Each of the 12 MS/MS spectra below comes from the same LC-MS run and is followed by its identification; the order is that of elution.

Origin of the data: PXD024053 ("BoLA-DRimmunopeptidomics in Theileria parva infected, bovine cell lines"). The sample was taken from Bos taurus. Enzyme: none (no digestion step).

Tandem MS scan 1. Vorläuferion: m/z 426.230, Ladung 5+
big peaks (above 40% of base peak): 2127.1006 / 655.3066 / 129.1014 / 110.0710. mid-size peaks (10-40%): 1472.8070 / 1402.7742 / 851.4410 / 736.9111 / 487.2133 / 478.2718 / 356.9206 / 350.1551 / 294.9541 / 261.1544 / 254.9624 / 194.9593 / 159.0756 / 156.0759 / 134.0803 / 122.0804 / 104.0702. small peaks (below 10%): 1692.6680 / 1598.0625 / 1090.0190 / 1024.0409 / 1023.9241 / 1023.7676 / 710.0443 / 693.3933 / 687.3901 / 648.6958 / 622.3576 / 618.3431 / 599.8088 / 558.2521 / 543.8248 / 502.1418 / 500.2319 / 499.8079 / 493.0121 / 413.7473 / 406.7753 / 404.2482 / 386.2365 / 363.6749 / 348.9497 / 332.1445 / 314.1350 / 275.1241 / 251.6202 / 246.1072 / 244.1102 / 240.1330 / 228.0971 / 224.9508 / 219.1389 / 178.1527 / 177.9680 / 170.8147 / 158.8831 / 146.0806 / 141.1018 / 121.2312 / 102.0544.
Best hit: SADKRSKALKASSAAPAHGHH - fairly confident, 90%
Mods: none
Molecular formula: C89H147N33O28
Bonds covered: 8 of 20
Ions assigned: 156.08 y1 +H | 350.16 y3 +GH | 487.21 y4 +H | 244.11 y4++ | 558.25 y5 +A | 655.31 y6 +P | 363.67 y7++ +A | 159.08 b2 +SA | 622.36 b12++ | 1472.81 b15 +SAA | 736.91 b15++ | 275.12 y2-H2O | 332.14 y3-H2O | 246.11 a3 | 2127.10 precursor | 240.13 AAP internal | 500.23 PAHGH internal | 110.07 H immonium

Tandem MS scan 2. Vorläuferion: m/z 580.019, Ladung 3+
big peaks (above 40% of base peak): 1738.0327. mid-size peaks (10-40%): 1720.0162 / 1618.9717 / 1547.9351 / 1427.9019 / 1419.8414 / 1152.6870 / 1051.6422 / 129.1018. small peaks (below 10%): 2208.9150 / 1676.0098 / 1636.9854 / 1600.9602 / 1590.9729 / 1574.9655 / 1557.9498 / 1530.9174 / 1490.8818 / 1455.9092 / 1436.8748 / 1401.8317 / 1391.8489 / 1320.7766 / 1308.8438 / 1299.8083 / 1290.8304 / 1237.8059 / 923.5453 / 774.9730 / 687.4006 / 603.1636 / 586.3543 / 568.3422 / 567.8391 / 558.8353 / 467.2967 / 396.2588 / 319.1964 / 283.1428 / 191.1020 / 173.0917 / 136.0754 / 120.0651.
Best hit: YFKLRSKKTPAVKAT - confident, 99%
Mods: none
Molecular formula: C81H136N22O20
Bonds covered: 10 of 14
Ions assigned: 120.07 y1 +T | 191.10 y2 +A | 319.20 y3 +K | 586.35 y6 +PAV | 687.40 y7 +T | 1299.81 y12 | 1427.90 y13 +K | 1574.97 y14 +F | 923.55 b7 | 1051.64 b8 +K | 1152.69 b9 +T | 1320.78 b11 +PA | 1419.84 b12 +V | 1547.94 b13 +K | 1618.97 b14 +A | 173.09 y2-H2O | 568.34 y6-H2O | 1557.95 y14-NH3 | 567.84 b9-H2O++ | 1401.83 b12-H2O | 1530.92 b13-NH3 | 1600.96 b14-H2O | 283.14 a2 | 1391.85 a12 | 1590.97 a14 | 1738.03 precursor | 396.26 PAVK internal | 467.30 PAVKA internal | 136.08 Y immonium

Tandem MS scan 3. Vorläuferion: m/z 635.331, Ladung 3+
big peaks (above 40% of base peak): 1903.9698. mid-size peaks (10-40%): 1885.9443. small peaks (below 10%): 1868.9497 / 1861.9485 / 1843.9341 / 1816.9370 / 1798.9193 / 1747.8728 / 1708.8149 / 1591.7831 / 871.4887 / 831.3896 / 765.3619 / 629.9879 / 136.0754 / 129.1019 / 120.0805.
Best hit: RRDAIVAELDREMSRS - fairly confident, 90%
Mods: none
Molecular formula: C76H134N28O27S
Bonds covered: 4 of 15
Ions assigned: 765.36 y6 | 1591.78 y14 | 1747.87 y15 +R | 1798.92 b15 | 1903.97 precursor

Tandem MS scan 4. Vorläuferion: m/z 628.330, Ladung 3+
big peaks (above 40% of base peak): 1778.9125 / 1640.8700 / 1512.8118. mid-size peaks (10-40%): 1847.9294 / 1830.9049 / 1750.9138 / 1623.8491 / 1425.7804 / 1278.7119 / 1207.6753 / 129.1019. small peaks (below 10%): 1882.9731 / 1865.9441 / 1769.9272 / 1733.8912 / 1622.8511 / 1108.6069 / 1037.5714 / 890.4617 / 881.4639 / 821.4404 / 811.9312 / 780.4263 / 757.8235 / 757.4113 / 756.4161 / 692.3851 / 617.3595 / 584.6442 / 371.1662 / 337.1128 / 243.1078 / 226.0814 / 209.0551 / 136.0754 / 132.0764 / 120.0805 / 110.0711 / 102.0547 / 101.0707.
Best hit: NQQSFAVARTYTLVRE - confident, 99%
Mods: none
Molecular formula: C82H131N25O26
Bonds covered: 10 of 15
Ions assigned: 617.36 y5 | 780.43 y6 +Y | 881.46 y7 +T | 1037.57 y8 +R | 1108.61 y9 +A | 1207.68 y10 +V | 1278.71 y11 +A | 1425.78 y12 +F | 1512.81 y13 +S | 1640.87 y14 +Q | 243.11 b2 +NQ | 371.17 b3 +Q | 1622.85 y14-H2O | 1623.85 y14-NH3 | 811.93 y14-H2O++ | 1750.91 y15-H2O | 226.08 b2-NH3 | 1882.97 precursor | 101.07 Q immonium | 102.05 E immonium | 120.08 F immonium | 136.08 Y immonium

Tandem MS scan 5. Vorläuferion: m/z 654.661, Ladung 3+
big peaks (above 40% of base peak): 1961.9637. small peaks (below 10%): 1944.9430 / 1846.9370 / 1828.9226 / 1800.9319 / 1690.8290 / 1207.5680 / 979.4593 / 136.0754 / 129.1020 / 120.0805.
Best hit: RDAIVAELDREMSRSVD - fairly confident, 90%
Mods: none
Molecular formula: C79H136N26O30S
Bonds covered: 4 of 16
Ions assigned: 979.46 y8 | 1207.57 y10 +LD | 1690.83 y15 | 1828.92 b16 | 1800.93 a16 | 1961.96 precursor

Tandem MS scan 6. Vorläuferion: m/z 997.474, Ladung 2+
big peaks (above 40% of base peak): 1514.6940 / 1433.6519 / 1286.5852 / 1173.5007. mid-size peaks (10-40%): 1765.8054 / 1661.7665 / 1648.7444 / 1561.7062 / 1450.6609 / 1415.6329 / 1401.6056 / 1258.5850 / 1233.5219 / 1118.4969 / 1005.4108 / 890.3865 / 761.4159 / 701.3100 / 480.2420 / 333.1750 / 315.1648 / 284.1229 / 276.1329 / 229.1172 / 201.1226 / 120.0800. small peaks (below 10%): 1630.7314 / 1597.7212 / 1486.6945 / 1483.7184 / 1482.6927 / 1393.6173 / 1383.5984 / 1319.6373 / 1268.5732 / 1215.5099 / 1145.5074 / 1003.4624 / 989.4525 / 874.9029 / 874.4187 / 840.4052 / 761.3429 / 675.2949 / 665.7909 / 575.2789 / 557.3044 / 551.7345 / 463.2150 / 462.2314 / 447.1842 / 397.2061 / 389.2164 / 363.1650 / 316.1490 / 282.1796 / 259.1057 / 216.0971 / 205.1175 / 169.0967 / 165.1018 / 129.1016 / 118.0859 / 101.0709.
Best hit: VEPADYKADEDPALFQSV - confident, 99%
Mods: none
Molecular formula: C89H132N20O32
Bonds covered: 14 of 17
Ions assigned: 118.09 y1 +V | 205.12 y2 +S | 333.18 y3 +Q | 480.24 y4 +F | 761.42 y7 +PAL | 1319.64 y12 | 1482.69 y13 +Y | 1597.72 y14 +D | 1765.81 y16 +PA | 229.12 b2 +VE | 397.21 b4 +PA | 675.29 b6 +DY | 874.42 b8 +KA | 989.45 b9 +D | 1118.50 b10 +E | 1233.52 b11 +D | 665.79 b12++ +P | 1401.61 b13 +A | 701.31 b13++ | 1514.69 b14 +L | 1661.77 b15 +F | 315.16 y3-H2O | 316.15 y3-NH3 | 462.23 y4-H2O | 463.22 y4-NH3 | 874.90 y16-NH3++ | 1215.51 b11-H2O | 1383.60 b13-H2O | 201.12 a2 | 1486.69 a14 | 169.10 PA internal | 216.10 QS internal | 276.13 FQ internal | 282.18 PAL internal | 284.12 PAD internal | 363.17 FQS internal | 389.22 LFQ internal | 447.18 PADY internal | 557.30 PALFQ internal | 575.28 PADYK internal | 101.07 Q immonium | 120.08 F immonium

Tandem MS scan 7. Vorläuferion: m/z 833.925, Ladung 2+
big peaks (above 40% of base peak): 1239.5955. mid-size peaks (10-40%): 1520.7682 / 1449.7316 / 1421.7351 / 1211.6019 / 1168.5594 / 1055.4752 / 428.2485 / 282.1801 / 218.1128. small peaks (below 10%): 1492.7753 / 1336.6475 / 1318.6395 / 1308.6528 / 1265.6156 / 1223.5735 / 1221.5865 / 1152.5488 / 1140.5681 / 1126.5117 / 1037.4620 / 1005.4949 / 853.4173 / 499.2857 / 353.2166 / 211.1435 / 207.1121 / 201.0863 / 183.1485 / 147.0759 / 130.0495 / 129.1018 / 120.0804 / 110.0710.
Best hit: SFSFRVESDIAPIAQ - confident, 98%
Mods: none
Molecular formula: C75H115N19O24
Bonds covered: 7 of 14
Ions assigned: 147.08 y1 +Q | 218.11 y2 +A | 428.25 y4 +PI | 499.29 y5 +A | 853.42 b7 | 1055.48 b9 +SD | 1168.56 b10 +I | 1239.60 b11 +A | 1336.65 b12 +P | 1449.73 b13 +I | 1520.77 b14 +A | 130.05 y1-NH3 | 201.09 y2-NH3 | 1037.46 b9-H2O | 1221.59 b11-H2O | 1318.64 b12-H2O | 207.11 a2 | 1140.57 a10 | 1211.60 a11 | 1308.65 a12 | 1421.74 a13 | 1492.78 a14 | 183.15 PI-CO internal | 211.14 PI internal | 282.18 IAP internal | 353.22 APIA internal | 120.08 F immonium

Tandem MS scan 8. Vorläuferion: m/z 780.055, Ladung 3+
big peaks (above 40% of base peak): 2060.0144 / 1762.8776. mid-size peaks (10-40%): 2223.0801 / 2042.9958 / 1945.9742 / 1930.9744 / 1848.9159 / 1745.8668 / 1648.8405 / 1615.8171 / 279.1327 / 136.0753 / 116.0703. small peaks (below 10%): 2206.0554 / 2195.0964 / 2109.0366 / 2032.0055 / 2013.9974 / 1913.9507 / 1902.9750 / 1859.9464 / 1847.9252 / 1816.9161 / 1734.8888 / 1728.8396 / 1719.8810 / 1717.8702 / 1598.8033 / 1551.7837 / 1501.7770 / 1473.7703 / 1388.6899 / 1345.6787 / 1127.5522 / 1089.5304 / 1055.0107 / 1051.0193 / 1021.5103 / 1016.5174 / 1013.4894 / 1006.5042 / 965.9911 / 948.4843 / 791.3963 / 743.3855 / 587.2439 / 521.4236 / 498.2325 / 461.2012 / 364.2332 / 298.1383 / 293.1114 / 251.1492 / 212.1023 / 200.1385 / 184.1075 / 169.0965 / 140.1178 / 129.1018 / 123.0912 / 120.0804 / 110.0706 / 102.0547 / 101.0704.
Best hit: NPPYDKGAFRIEINFPAEYP - confident, 99%
Mods: none
Molecular formula: C110H156N26O31
Bonds covered: 10 of 19
Ions assigned: 116.07 y1 +P | 279.13 y2 +Y | 212.10 b2 +NP | 587.24 b5 +PYD | 1388.69 b12 | 1501.78 b13 +I | 1615.82 b14 +N | 1762.88 b15 +F | 1859.95 b16 +P | 1930.97 b17 +A | 965.99 b17++ | 2060.01 b18 +E | 2223.08 b19 +Y | 461.20 y4-H2O | 1734.89 y15-NH3 | 1848.92 y16-H2O | 1006.50 y17-H2O++ | 2109.04 y18-H2O | 1598.80 b14-NH3 | 1745.87 b15-NH3 | 1913.95 b17-NH3 | 2043.00 b18-NH3 | 1021.51 b18-H2O++ | 2206.06 b19-NH3 | 184.11 a2 | 1473.77 a13 | 1902.98 a17 | 2195.10 a19 | 169.10 PA internal | 293.11 EY internal | 298.14 PAE internal | 102.05 E immonium | 120.08 F immonium | 136.08 Y immonium

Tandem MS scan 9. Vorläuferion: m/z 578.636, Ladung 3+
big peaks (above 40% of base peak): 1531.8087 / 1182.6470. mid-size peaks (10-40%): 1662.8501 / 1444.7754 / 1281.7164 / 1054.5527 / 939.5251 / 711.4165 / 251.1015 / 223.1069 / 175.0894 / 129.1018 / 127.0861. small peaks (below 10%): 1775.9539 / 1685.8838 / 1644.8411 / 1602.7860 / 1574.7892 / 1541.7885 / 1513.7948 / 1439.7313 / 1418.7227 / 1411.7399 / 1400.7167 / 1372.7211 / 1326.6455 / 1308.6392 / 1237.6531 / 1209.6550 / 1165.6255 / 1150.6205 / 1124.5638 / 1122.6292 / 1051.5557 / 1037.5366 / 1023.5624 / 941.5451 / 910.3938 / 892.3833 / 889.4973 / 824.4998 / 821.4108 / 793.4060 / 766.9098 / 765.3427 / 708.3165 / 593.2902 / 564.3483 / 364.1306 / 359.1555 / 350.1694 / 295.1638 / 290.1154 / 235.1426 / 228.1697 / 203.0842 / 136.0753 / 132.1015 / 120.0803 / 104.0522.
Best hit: AMSYVKDDIFRIYI - confident, 99%
Mods: none
Molecular formula: C81H124N18O22S
Bonds covered: 13 of 13
Ions assigned: 132.10 y1 +I | 295.16 y2 +Y | 564.35 y4 +RI | 711.42 y5 +F | 824.50 y6 +I | 939.53 y7 +D | 1054.55 y8 +D | 1182.65 y9 +K | 1281.72 y10 +V | 1444.78 y11 +Y | 1531.81 y12 +S | 1662.85 y13 +M | 203.08 b2 +AM | 290.12 b3 +S | 910.39 b8 | 1326.65 b11 +IFR | 1439.73 b12 +I | 1602.79 b13 +Y | 1165.63 y9-NH3 | 1513.79 y12-H2O | 1644.84 y13-H2O | 892.38 b8-H2O | 1308.64 b11-H2O | 175.09 a2 | 1411.74 a12 | 1574.79 a13 | 223.11 SY-CO internal | 228.17 VK internal | 251.10 SY internal | 350.17 SYV internal | 359.16 KDD internal | 104.05 M immonium | 120.08 F immonium | 136.08 Y immonium

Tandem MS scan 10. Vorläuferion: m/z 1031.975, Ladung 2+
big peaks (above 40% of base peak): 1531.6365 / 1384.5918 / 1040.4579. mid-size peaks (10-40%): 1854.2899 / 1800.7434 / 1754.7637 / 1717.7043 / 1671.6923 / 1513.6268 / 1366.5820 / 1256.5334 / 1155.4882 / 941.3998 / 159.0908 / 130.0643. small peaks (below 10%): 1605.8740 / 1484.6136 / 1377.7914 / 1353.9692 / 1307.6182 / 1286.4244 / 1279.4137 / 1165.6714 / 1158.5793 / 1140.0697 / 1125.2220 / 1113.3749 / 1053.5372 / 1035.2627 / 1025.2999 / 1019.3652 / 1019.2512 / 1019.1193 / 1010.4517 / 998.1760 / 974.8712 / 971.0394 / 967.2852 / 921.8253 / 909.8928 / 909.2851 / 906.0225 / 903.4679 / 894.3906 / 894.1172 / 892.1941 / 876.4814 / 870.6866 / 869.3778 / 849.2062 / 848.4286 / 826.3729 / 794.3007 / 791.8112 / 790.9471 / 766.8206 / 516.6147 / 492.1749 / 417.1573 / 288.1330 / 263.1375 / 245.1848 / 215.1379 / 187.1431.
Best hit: DDLYRYDVDTQM[+15.9949]WTIL - confident, 99%
Mods: oxidation on M12
Molecular formula: C92H135N21O31S
Bonds covered: 9 of 15
Ions assigned: 245.18 y2 +IL | 826.37 b6 | 941.40 b7 +D | 1040.46 b8 +V | 1155.49 b9 +D | 1256.53 b10 +T | 1384.59 b11 +Q | 1531.64 b12 +M[+15.9949] | 1717.70 b13 +W | 909.89 b14++ +T | 1366.58 b11-H2O | 1513.63 b12-H2O | 1754.76 b14-CH4SO | 1800.74 b14-H2O | 187.14 TI-CO internal | 215.14 TI internal | 288.13 WT internal | 492.17 DTQM[+15.9949] internal | 159.09 W immonium

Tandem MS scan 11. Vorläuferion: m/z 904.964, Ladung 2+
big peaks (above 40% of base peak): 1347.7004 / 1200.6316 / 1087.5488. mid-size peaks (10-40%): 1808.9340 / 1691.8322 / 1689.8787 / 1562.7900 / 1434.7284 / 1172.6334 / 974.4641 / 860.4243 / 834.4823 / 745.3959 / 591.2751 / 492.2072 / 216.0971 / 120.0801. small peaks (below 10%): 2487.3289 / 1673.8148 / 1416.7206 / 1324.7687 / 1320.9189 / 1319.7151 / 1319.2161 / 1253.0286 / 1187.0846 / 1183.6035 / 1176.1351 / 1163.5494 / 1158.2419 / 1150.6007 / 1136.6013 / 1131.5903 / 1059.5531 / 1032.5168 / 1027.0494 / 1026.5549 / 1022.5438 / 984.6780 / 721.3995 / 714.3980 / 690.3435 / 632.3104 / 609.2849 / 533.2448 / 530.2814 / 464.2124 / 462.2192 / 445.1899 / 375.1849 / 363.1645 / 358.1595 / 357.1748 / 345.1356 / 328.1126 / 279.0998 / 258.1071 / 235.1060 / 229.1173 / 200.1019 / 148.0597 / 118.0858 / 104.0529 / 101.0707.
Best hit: RNFDVIDNLIFSQEV - confident, 99%
Mods: none
Molecular formula: C81H125N21O26
Bonds covered: 11 of 14
Ions assigned: 118.09 y1 +V | 375.18 y3 +QE | 462.22 y4 +S | 609.28 y5 +F | 533.24 b4 | 632.31 b5 +V | 745.40 b6 +I | 860.42 b7 +D | 974.46 b8 +N | 1087.55 b9 +L | 1200.63 b10 +I | 1347.70 b11 +F | 1434.73 b12 +S | 1562.79 b13 +Q | 1691.83 b14 +E | 229.12 y2-H2O | 357.17 y3-H2O | 358.16 y3-NH3 | 445.19 y4-NH3 | 591.28 y5-H2O | 1183.60 b10-NH3 | 1416.72 b12-H2O | 1673.81 b14-H2O | 1059.55 a9 | 1172.63 a10 | 216.10 SQ internal | 235.11 FS internal | 258.11 QE internal | 363.16 FSQ internal | 492.21 FSQE internal | 101.07 Q immonium | 120.08 F immonium

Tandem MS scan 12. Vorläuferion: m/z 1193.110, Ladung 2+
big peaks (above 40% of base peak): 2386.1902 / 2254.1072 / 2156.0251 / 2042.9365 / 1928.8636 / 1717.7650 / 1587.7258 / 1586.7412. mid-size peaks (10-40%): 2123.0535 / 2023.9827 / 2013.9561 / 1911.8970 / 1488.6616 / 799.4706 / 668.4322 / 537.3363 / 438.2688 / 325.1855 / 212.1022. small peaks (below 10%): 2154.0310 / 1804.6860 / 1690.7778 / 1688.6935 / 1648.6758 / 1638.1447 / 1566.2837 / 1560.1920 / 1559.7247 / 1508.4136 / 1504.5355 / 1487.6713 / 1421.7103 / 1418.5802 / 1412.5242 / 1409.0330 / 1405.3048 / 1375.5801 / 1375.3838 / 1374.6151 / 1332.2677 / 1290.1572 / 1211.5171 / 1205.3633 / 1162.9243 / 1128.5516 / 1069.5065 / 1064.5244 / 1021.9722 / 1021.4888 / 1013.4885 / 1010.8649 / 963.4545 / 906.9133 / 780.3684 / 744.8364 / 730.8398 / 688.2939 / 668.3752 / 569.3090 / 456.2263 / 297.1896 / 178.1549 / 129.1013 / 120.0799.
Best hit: [-17.0265]-QPDKSRGQESDYIVMPNILVL - fairly confident, 90%
Mods: cyclisation to pyroglutamate on the N-terminus
Molecular formula: C105H169N27O34S
Bonds covered: 8 of 20
Ions assigned: 668.43 y6 | 799.47 y7 +M | 1211.52 b11 | 1374.62 b12 +Y | 1487.67 b13 +I | 1586.74 b14 +V | 1717.77 b15 +M | 1928.86 b17 +PN | 1021.49 b18++ +I | 2254.11 b20 +LV | 2023.98 b18-H2O | 1069.51 b19-NH3++ | 325.19 PNI internal | 438.27 PNIL internal | 456.23 MPNI internal | 537.34 PNILV internal